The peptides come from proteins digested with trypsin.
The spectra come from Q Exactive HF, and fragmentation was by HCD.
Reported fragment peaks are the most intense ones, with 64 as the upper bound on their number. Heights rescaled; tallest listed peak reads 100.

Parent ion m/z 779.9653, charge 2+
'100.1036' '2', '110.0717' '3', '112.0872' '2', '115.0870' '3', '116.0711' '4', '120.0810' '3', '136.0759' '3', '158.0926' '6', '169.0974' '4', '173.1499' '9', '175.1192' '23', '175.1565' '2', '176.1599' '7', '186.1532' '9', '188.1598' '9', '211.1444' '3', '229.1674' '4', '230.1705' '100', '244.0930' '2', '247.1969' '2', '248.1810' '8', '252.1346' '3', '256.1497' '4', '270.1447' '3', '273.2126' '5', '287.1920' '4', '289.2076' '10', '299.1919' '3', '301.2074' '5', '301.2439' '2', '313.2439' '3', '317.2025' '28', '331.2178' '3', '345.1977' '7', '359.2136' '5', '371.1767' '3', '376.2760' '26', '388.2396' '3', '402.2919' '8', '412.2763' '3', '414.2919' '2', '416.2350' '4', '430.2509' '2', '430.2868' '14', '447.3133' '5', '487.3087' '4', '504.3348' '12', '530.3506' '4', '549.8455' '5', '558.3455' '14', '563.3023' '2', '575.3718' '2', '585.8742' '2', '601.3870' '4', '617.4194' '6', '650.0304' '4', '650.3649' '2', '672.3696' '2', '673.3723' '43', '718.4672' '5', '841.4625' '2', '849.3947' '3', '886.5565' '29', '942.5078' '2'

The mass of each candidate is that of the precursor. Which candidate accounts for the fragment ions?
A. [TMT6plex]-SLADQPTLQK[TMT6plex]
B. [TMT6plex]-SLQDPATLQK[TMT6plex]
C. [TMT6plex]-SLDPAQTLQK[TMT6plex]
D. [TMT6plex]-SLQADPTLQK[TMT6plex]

It's B: [TMT6plex]-SLQDPATLQK[TMT6plex]. The matched b and y ions number 8 for A, 11 for B, 8 for C and 9 for D.

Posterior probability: 0.99
Annotated peaks: 169.10 -> internal PA, 230.17 -> whole tag, 244.09 -> internal QD, 252.13 -> internal PAT-H2O, 270.14 -> internal PAT, 289.21 -> a1, 317.20 -> b1, 376.28 -> y1, 402.29 -> a2, 412.28 -> b2-H2O, 430.29 -> b2, 487.31 -> y2-NH3, 504.33 -> y2, 530.35 -> a3, 558.35 -> b3, 617.42 -> y3, 673.37 -> b4, 718.47 -> y4, 841.46 -> b6, 886.56 -> y6, 942.51 -> b7